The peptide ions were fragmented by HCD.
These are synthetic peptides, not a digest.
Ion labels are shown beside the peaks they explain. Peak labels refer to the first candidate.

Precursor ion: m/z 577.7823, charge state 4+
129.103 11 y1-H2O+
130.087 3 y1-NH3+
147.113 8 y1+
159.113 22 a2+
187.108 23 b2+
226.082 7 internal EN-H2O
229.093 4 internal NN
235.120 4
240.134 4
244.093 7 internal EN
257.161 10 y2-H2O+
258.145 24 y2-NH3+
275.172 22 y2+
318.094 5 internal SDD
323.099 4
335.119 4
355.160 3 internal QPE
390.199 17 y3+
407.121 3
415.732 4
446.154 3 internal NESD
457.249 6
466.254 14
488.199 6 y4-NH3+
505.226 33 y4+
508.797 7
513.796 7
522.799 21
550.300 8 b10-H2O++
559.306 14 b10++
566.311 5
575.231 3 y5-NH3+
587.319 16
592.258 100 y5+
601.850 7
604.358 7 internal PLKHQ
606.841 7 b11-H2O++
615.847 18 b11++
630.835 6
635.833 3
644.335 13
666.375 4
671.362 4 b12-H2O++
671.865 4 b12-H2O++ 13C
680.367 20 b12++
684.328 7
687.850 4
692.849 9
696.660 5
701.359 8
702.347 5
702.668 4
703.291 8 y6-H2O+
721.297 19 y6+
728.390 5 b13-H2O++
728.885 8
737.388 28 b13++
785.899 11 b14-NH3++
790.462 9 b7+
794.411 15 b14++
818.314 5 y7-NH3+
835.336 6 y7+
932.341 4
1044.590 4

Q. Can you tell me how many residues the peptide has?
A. A total of 20 residues.

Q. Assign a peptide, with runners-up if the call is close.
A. VSPLKHQPETLENNESDDQK
Reliability: 99%

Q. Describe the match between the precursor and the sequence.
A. The theoretical m/z is 577.7817, which gives an error of +1.0 ppm.

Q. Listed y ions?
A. y1, y2, y3, y4, y5, y6 and y7.

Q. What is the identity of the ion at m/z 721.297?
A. At m/z 721.297: y6+, corresponding to the last 6 residues (ESDDQK), charge 1+.

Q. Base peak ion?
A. m/z 592.258 is identified as y5+, representing the last 5 residues (SDDQK), charge 1+.